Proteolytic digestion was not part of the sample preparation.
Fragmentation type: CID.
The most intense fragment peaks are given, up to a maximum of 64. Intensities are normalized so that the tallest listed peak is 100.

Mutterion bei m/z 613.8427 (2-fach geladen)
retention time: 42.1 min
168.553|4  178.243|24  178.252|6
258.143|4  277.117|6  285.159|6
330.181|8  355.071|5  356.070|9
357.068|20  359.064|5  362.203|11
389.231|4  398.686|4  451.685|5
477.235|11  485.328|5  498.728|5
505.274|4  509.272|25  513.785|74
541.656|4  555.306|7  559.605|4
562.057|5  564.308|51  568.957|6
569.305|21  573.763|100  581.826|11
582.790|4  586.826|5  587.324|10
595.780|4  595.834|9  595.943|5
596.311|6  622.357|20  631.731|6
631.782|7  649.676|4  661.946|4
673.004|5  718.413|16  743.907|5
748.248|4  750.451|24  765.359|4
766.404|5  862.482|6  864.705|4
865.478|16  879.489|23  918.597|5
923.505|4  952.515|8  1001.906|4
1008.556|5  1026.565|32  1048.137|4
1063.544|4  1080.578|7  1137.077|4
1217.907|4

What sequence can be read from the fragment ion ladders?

Taking the precursor at m/z 613.8427 with its charge of 2+, we get a neutral mass of 1225.671 Da.

The y-ion series, read from the C-terminus, with a start of 19.018 (water plus a proton):
y? 362.203: +343.185 = an unassigned stretch
y? 509.272: +147.069 = F
y? 622.357: +113.085 = L/I
y? 750.451: +128.094 = K
y? 879.489: +129.038 = E
y? 1026.565: +147.076 = F
Subtract the last y ion from the whole peptide (MH+): 200.11 = perhaps L/I + S, or T + V (order unknown)

b series, N-terminal end first, starting from the mass of a proton (1.007):
b? 477.235: +476.228 = an unassigned stretch
b? 718.413: +241.178 = perhaps K + L/I (order unknown)
b? 865.478: +147.065 = F
b? 952.515: +87.037 = S
b? 1080.578: +128.063 = Q
Last b -> MH+ - H2O (whole peptide): 128.09 = K

These steps get as far as <200.11>FEKLFSQK, leaving the gaps open. Each L may be isoleucine.

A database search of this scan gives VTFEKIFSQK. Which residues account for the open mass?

200.11 = VT (calculated 200.116)
The peptide's calculated mass is 1225.671 Da.

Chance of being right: 99%
Assigned peaks:
258.143 → y2-NH3
277.117 → int FE
330.181 → b3-H2O
362.203 → y3
477.235 → b4
505.274 → y8-NH3++
509.272 → y4
513.785 → y8++
555.306 → y9-H2O++
564.308 → y9++
587.324 → b5-H2O
622.357 → y5
718.413 → b6
750.451 → y6
865.478 → b7
879.489 → y7
952.515 → b8
1008.556 → y8-H2O
1026.565 → y8
1063.544 → b9-NH3
1080.578 → b9